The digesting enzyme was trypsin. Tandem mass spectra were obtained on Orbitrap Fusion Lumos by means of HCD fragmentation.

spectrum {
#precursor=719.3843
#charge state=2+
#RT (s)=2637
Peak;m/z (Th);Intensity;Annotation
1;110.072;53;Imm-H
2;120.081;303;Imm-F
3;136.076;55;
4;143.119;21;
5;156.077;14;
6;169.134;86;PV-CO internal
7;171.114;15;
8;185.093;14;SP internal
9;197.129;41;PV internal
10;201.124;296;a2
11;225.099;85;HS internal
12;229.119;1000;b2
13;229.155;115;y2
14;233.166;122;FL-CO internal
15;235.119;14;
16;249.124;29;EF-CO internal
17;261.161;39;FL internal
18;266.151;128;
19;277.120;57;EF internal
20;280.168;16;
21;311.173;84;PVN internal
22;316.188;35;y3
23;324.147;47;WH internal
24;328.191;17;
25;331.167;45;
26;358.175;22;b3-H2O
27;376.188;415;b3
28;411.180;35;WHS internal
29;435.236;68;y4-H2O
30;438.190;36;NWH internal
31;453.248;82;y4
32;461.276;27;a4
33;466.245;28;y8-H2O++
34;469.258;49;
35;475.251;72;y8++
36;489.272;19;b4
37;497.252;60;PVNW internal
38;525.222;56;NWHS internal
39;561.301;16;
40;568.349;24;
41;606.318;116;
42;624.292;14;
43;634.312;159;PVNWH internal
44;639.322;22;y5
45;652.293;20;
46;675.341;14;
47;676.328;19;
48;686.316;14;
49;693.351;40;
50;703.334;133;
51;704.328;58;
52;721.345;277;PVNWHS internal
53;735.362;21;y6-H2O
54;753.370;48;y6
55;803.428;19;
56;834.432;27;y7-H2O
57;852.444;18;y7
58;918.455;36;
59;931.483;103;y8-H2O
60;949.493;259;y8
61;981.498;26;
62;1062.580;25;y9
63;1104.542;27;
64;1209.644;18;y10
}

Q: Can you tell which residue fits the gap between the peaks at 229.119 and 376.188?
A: Between the peaks lies a gap of 147.069, matching phenylalanine (F), for which the residue mass is 147.068.

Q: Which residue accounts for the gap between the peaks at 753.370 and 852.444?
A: Measured gap 99.074 versus residue mass 99.068: a match to valine (V).

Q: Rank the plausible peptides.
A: VEFLPVNWHSPL
Certainty: 99%